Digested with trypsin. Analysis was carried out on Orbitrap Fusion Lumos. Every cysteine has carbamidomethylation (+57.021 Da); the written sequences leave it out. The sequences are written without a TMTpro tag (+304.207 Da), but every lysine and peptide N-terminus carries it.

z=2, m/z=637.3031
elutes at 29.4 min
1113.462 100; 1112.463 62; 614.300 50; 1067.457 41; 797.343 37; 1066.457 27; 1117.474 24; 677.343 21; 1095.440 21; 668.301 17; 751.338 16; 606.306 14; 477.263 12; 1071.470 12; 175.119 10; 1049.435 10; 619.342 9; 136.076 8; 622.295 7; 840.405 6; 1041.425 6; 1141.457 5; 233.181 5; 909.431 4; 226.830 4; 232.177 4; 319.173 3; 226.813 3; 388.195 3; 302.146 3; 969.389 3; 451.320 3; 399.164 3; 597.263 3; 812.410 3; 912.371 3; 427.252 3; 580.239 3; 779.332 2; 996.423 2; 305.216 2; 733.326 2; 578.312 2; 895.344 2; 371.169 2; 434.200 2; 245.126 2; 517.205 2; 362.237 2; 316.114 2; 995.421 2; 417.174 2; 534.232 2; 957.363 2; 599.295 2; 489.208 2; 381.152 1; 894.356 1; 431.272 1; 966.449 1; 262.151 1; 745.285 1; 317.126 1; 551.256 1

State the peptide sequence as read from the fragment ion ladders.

The uncharged mass of the precursor at m/z 637.3031 (2+) is 1272.592 Da.

Take water plus a proton (19.018) as the start and read the y series from the C-terminus:
y1 175.119: +156.101 = R
y2 262.151: +87.032 = S
y3 319.173: +57.022 = G
y4 434.200: +115.027 = tentatively D
y5 597.263: +163.063 = Y
y6 668.301: +71.038 = A
y7 797.343: +129.042 = E
y8 912.371: +115.028 = D
End of the y ladder to MH+: 361.23 = G with the terminal +304.21

Take a proton (1.007) as the start and read the b series from the N-terminus:
b1 362.237: +361.230 = G with the terminal +304.21
b2 477.263: +115.026 = D
b3 606.306: +129.043 = E
b4 677.343: +71.037 = A
b5 840.405: +163.062 = Y

The steps fix GDEAY<gap 115.027>GSR, where a mass stands for residues that they leave open.

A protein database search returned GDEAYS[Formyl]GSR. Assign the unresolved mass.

115.027: S[Formyl], 115.027 by calculation
Its calculated mass is 1272.591 Da, and the precursor gives 1272.592.

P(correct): 90%
Assigned peaks: {"136.076": "imm Y", "175.119": "y1+", "245.126": "y2-NH3+", "262.151": "y2+", "302.146": "y3-NH3+", "305.216": "tag ion", "316.114": "internal-DEA", "319.173": "y3+", "362.237": "b1+", "417.174": "y4-NH3+", "434.200": "y4+", "477.263": "b2+", "578.312": "a3+", "580.239": "y5-NH3+", "597.263": "y5+", "606.306": "b3+", "668.301": "y6+", "677.343": "b4+", "779.332": "y7-H2O+", "797.343": "y7+", "812.410": "a5+", "840.405": "b5+", "894.356": "y8-H2O+", "895.344": "y8-NH3+", "912.371": "y8+"}